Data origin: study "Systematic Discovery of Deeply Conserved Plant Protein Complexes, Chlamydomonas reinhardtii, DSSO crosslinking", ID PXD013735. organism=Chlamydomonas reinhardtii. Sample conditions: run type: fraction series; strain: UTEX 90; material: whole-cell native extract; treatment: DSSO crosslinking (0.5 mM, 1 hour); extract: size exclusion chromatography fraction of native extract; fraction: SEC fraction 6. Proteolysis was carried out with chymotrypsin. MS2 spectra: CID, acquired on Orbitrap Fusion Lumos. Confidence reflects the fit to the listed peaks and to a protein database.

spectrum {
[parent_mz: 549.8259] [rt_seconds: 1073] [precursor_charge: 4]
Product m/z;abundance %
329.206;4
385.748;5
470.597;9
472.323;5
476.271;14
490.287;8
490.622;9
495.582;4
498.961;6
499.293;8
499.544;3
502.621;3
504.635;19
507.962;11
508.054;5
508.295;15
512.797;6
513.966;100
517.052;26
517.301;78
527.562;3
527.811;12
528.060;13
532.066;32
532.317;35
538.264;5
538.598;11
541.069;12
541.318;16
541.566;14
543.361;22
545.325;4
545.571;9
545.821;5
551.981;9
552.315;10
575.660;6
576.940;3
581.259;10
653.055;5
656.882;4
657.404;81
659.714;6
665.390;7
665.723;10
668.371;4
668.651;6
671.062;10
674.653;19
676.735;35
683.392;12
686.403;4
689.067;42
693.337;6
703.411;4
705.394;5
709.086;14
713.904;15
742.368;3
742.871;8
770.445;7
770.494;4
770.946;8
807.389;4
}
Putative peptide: APATKKTKKTQENINARLAL
Assignment confidence: 99%
Mods: none; Elemental formula: C95H170N30O29; Monoisotopic mass: 2195.2750 Da; Error: -0.2 ppm; Bonds covered: 10 of 19; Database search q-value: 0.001; From protein: Ribosomal protein eL8/eL30/eS12/Gadd45 domain-containing protein (CHLRE_10g420750v5, A8ICT1); Organism: Chlamydomonas reinhardtii; Neutral mass: 2195.274 Da
Fragment assignments: 329.21 is y6²⁺; 385.75 is y7²⁺; 472.32 is y4; 476.27 is b13³⁺; 513.97 is b14³⁺; 532.07 is y19⁴⁺; 532.32 is y19⁴⁺ iso1; 543.36 is y5; 545.33 is precursor-H2O⁴⁺; 545.57 is precursor-NH3⁴⁺; 545.82 is precursor-NH3⁴⁺ iso1; 551.98 is b15³⁺; 552.32 is b15³⁺ iso1; 575.66 is b16³⁺; 653.06 is y17³⁺; 656.88 is b12²⁺; 657.40 is y6; 665.39 is b18³⁺; 665.72 is b18³⁺ iso1; 676.74 is y18³⁺; 689.07 is b19³⁺; 705.39 is b13-NH3²⁺; 709.09 is y19³⁺; 713.90 is b13²⁺; 770.45 is b14²⁺; 770.49 is y7; 770.95 is b14²⁺ iso1